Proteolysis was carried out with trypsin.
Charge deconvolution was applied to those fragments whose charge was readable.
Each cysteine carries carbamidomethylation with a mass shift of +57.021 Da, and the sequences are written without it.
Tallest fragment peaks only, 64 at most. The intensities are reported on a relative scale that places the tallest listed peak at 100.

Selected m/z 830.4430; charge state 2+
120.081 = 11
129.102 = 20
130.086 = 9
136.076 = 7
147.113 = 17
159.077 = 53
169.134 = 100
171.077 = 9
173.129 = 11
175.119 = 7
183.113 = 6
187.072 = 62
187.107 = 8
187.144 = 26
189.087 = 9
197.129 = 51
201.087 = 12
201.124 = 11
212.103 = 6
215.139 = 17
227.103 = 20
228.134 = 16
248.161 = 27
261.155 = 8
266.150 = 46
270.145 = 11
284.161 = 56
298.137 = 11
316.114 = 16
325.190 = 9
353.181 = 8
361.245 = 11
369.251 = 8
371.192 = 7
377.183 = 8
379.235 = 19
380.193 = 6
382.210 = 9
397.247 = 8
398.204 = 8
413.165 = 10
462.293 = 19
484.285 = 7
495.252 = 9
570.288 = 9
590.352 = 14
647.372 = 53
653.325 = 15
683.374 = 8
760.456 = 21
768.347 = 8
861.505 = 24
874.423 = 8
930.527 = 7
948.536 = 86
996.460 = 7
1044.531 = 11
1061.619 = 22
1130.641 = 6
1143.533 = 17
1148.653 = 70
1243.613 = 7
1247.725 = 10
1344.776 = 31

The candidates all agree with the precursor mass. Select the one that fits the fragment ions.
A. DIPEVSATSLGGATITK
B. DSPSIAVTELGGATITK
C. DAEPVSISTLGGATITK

Select C (DAEPVSISTLGGATITK).

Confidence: near certain
Peak assignments:
m/z 129.102: y1-H2O
m/z 130.086: y1-NH3
m/z 147.113: y1
m/z 159.077: a2
m/z 169.134: internal-PV-CO
m/z 171.077: internal-ST-H2O
m/z 173.129: internal-SI-CO
m/z 183.113: internal-SI-H2O
m/z 187.072: b2
m/z 187.107: internal-VS
m/z 187.144: internal-TL-CO
m/z 189.087: internal-ST
m/z 197.129: internal-PV
m/z 201.087: internal-AE
m/z 201.124: internal-SI
m/z 215.139: internal-TL
m/z 227.103: internal-EP
m/z 228.134: internal-LGG
m/z 248.161: y2
m/z 266.150: internal-PVS-H2O
m/z 284.161: internal-PVS
m/z 316.114: b3
m/z 361.245: y3
m/z 397.247: internal-PVSI
m/z 413.165: b4
m/z 462.293: y4
m/z 590.352: y6
m/z 647.372: y7
m/z 760.456: y8
m/z 861.505: y9
m/z 930.527: y10-H2O
m/z 948.536: y10
m/z 1061.619: y11
m/z 1130.641: y12-H2O
m/z 1148.653: y12
m/z 1247.725: y13
m/z 1344.776: y14